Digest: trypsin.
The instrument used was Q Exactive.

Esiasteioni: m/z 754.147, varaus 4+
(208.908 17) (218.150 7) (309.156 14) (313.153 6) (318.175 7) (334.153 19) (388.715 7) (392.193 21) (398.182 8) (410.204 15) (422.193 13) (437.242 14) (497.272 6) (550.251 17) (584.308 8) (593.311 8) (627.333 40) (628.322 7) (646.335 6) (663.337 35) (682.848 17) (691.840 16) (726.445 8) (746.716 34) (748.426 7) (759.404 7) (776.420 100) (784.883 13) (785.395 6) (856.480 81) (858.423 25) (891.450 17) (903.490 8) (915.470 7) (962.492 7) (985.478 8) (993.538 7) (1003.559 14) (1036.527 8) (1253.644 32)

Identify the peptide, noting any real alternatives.
#1 FHHQLLPPNTIFWEPYHPIEGELAK (confidence 90%)

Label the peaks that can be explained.
218.150 = y2, 309.156 = int(PPN), 313.153 = int(PNT), 334.153 = int(FW), 388.715 = b6²⁺, 398.182 = int(PYH), 410.204 = int(PPNT), 422.193 = b3, 437.242 = b7²⁺, 497.272 = y9²⁺, 550.251 = b4, 584.308 = b10-H2O²⁺, 593.311 = b10²⁺, 627.333 = y11²⁺, 628.322 = y6-H2O, 646.335 = y6, 663.337 = b5, 682.848 = y12-H2O²⁺, 746.716 = y19³⁺, 748.426 = a6, 759.404 = b6-NH3, 776.420 = b6, 784.883 = y13²⁺, 856.480 = y8, 858.423 = y14²⁺, 993.538 = y9, 1253.644 = y11

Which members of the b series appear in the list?
b3, b4, b5, b6, b7 and b10.

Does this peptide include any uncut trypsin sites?
Zero.